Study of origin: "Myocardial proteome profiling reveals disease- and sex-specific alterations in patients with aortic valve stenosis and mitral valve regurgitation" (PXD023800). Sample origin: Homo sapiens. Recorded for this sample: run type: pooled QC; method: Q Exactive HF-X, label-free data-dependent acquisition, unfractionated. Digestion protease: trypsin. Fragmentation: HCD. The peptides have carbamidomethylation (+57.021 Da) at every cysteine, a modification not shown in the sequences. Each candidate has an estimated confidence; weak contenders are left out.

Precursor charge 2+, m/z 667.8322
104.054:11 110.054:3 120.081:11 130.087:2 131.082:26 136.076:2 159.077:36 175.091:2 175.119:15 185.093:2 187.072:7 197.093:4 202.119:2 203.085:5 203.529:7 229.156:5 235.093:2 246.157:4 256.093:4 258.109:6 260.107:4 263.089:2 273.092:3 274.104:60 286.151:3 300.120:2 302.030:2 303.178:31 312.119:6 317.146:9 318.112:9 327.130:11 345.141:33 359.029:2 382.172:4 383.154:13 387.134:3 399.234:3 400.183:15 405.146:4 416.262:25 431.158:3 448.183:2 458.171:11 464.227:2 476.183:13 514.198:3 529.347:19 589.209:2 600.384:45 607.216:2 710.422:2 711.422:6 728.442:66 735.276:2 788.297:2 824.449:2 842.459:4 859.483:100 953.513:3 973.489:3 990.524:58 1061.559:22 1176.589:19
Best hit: SADAMMQALLGAR
How sure: confident
Mods: none; Monoisotopic mass: 1333.6482 Da; Explained intensity: 86%; Cleavages seen: 11 of 12; Protein match: Troponin I, cardiac muscle (TNNI3, P19429); Measured neutral mass: 1333.650 Da; Peptide ends: one end was not made by the enzyme; Residues whose order the peaks leave open: S1-A2
Identified fragments:
Imm-M: 104.054
a2: 131.082
b2: 159.077
AM-CO internal: 175.091
y1: 175.119
AD internal: 187.072
AM internal: 203.085
MM-CO internal: 235.093
y2: 246.157
b3-H2O: 256.093
ADA internal: 258.109
MQ internal: 260.107
MM internal: 263.089
b3: 274.104
y3-NH3: 286.151
y3: 303.178
a4: 317.146
DAM internal: 318.112
b4-H2O: 327.130
b4: 345.141
y4-NH3: 399.234
y4: 416.262
a5: 448.183
b5-H2O: 458.171
b5: 476.183
y5: 529.347
b6-H2O: 589.209
y6: 600.384
b6: 607.216
y7-NH3: 711.422
y7: 728.442
b7: 735.276
y8-NH3: 842.459
y8: 859.483
y9-NH3: 973.489
y9: 990.524
y10: 1061.559
y11: 1176.589